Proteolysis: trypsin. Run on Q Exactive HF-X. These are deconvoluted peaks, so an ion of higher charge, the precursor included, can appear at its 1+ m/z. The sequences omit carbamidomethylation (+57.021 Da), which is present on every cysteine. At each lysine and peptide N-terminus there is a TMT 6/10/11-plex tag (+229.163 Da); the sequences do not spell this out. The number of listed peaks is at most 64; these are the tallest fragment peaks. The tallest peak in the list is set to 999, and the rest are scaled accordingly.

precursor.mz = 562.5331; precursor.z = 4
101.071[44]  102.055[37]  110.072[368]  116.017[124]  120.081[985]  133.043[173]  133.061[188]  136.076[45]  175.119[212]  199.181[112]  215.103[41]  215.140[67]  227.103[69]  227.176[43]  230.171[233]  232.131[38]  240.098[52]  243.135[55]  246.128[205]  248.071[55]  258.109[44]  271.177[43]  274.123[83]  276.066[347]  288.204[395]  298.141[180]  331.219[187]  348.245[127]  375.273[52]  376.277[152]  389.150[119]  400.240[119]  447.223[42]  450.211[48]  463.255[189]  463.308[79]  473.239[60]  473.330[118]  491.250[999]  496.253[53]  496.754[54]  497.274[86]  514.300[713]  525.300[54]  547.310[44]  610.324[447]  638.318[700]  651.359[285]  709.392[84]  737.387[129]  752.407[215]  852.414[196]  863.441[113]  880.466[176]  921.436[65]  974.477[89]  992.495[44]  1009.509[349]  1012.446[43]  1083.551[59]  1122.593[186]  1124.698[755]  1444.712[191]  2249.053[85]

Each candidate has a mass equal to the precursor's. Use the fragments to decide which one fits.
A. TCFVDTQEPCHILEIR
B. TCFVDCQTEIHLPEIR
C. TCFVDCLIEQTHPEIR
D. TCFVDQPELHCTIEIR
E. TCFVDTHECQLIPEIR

Option C, TCFVDCLIEQTHPEIR. b and y ions matched in the spectrum: 7 for A, 9 for B, 14 for C, 7 for D and 8 for E.

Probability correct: 0.99
Peak assignments: b2+ at 491.250 | immonium F at 120.081 | y4+ at 514.300 | b3+ at 638.318 | a3+ at 610.324 | y2+ at 288.204 | immonium H at 110.072 | y8+ at 1009.509 | internal-DC at 276.066 | y5+ at 651.359 | cleaved tag at 230.171 | y6+ at 752.407 | y1+ at 175.119 | internal-CL-CO at 246.128 | b5+ at 852.414 | a2+ at 463.255 | b1+ at 331.219 | y9+ at 1122.593 | y7+ at 880.466 | immonium C(cam) at 133.043 | b4+ at 737.387 | internal-DCL at 389.150 | y7-NH3+ at 863.441 | internal-LI-CO at 199.181 | y4-NH3+ at 497.274 | a4+ at 709.392 | internal-CL at 274.123 | internal-PE at 227.103 | internal-IE-CO at 215.140 | b2-H2O+ at 473.239 | internal-DC-CO at 248.071 | internal-IE at 243.135 | y8-H2O++ iso1 at 496.754 | y8-H2O++ at 496.253 | internal-EQ-H2O at 240.098 | immonium Q at 101.071 | internal-EQ at 258.109 | b6+ at 1012.446 | y2-NH3+ at 271.177 | internal-LI at 227.176 | internal-VD at 215.103 | immonium E at 102.055